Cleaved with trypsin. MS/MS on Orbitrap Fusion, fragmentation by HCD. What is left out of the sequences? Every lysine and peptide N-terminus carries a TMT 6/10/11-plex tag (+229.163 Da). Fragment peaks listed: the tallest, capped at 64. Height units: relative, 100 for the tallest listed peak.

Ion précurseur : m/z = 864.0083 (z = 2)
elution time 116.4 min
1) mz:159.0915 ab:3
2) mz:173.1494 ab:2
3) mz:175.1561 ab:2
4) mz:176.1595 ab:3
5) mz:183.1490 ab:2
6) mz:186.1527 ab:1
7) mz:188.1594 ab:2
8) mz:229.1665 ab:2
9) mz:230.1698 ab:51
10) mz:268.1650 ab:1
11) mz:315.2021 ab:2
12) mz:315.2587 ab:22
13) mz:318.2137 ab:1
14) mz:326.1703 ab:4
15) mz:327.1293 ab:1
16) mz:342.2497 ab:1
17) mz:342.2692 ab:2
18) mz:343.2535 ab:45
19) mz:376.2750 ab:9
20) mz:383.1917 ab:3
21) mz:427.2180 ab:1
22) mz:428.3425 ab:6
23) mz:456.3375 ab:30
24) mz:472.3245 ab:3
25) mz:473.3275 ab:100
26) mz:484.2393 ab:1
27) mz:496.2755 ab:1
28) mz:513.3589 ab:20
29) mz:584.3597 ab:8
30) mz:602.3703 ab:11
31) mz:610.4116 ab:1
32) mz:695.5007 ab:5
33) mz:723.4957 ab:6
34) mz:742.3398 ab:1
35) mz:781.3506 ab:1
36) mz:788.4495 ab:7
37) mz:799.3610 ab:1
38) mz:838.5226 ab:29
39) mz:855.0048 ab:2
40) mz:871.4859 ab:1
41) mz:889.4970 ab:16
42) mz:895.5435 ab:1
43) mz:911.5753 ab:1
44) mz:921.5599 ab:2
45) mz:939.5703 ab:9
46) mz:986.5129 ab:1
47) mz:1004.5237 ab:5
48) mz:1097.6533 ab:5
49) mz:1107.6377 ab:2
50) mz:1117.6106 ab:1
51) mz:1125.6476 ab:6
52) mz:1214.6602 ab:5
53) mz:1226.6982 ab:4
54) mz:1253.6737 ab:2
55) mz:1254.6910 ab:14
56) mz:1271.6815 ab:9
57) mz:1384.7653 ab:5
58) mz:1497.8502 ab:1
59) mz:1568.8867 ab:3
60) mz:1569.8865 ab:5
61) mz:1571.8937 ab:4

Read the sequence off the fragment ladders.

The precursor is at m/z 864.0083, its charge is 2+, and its neutral mass is 1726.002 Da.

y ladder as read from the C-terminus, with water plus a proton (19.018) as the base:
y1 376.2750: +357.2572 = K(+229.16)
y2 473.3275: +97.0525 = P
y3 602.3703: +129.0428 = E
y4 788.4495: +186.0792 = W
y5 889.4970: +101.0475 = T
y6 1004.5237: +115.0267 = D
y7 1117.6106: +113.0869 = L/I
y8 1214.6602: +97.0496 = P
y9 1271.6815: +57.0213 = G
y10 1384.7653: +113.0838 = L/I
Between the last y ion and the whole peptide (MH+): 342.24 = L/I with the terminal +229.16

Start at 1.007 (a proton) and follow the b series from the N-terminus:
b1 343.2535: +342.2462 = L/I with the terminal +229.16
b2 456.3375: +113.0840 = L/I
b3 513.3589: +57.0214 = G
b4 610.4116: +97.0527 = P
b5 723.4957: +113.0841 = L/I
b6 838.5226: +115.0269 = D
b7 939.5703: +101.0477 = T
b8 1125.6476: +186.0773 = W
b9 1254.6910: +129.0434 = E
Step from the last b ion to MH+ less water: 454.31 = maybe K(+229.16) + P; order not shown

Matched to LLGPLDTWEPK, 1726.007 Da calc. Caveat: nothing in these steps tells L from I.

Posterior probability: 99%
Peaks accounted for: y(2)+ at 473.33, cleaved tag at 230.17, b(1)+ at 343.25, b(2)+ at 456.34, b(6)+ at 838.52, a(1)+ at 315.26, b(3)+ at 513.36, y(5)+ at 889.50, b(9)+ at 1254.69, y(3)+ at 602.37, b(7)+ at 939.57, y(1)+ at 376.28, y(9)+ at 1271.68, y(3)-H2O+ at 584.36, y(4)+ at 788.45, a(2)+ at 428.34, b(8)+ at 1125.65, b(5)+ at 723.50, y(6)+ at 1004.52, a(5)+ at 695.50, y(8)+ at 1214.66, a(8)+ at 1097.65, y(10)+ at 1384.77, int PLD at 326.17, a(9)+ at 1226.70, int GPLD at 383.19, Imm-W at 159.09, precursor-H2O++ at 855.00, b(7)-H2O+ at 921.56, b(8)-H2O+ at 1107.64, y(9)-H2O+ at 1253.67, int PLDT at 427.22, a(7)+ at 911.58, int LGP at 268.17, b(4)+ at 610.41, y(5)-H2O+ at 871.49, int PLDTWE at 742.34, y(7)+ at 1117.61, y(6)-H2O+ at 986.51